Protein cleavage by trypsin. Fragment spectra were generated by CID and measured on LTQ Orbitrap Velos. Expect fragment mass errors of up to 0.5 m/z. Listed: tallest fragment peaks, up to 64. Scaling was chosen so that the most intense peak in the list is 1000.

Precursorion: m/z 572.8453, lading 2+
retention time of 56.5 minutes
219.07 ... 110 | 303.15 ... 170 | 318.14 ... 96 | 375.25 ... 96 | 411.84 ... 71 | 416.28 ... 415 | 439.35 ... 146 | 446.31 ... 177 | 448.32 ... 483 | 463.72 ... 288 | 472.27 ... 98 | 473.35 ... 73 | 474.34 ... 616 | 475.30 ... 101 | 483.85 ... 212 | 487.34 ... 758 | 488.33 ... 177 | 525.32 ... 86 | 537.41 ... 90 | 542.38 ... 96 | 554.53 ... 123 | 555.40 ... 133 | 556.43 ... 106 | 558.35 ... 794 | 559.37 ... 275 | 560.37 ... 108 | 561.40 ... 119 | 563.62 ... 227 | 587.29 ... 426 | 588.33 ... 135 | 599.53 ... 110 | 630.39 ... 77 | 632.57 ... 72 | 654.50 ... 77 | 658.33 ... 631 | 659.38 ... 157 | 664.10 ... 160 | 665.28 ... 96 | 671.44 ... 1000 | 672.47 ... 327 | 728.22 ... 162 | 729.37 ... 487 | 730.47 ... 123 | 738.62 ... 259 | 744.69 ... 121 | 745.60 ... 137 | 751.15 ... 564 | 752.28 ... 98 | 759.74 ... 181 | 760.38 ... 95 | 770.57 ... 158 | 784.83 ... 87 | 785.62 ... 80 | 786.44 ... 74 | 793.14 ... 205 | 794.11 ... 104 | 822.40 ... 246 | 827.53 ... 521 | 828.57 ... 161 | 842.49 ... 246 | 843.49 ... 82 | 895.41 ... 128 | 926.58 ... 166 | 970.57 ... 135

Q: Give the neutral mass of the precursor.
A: Computed: 1143.676 Da. Method: (m/z − 1.00728) × 2.

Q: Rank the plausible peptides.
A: AFVGVLAAIQR, probability 99%

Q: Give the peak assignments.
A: y6 671.44, y5 558.35, y4 487.34, b7 658.33, b5 474.34, y8 827.53, b8 729.37, b6 587.29, y3 416.28, y6 13C 672.47, y5 13C 559.37, b9 842.49, y4 13C 488.33, a5 446.31, y2 303.15, y9 926.58, y8 13C 828.57, y7 770.57, b7 13C 659.38, b10 970.57, b6 13C 588.33, b8 13C 730.47, b2 219.07, b5 13C 475.30, b3 318.14, b4 375.25, y10^2+ 537.41, b9 13C 843.49, y6-NH3 654.50, a7 630.39

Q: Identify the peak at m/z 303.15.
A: The annotation at m/z 303.15 is y2, which stands for the last 2 residues (QR), charge 1+.

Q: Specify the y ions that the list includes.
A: y2, y3, y4, y5, y6, y7, y8, y9 and y10.

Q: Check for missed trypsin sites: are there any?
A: The peptide contains none.

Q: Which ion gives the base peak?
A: Ion y6 is the peak at m/z 671.44: the last 6 residues (LAAIQR), charge 1+.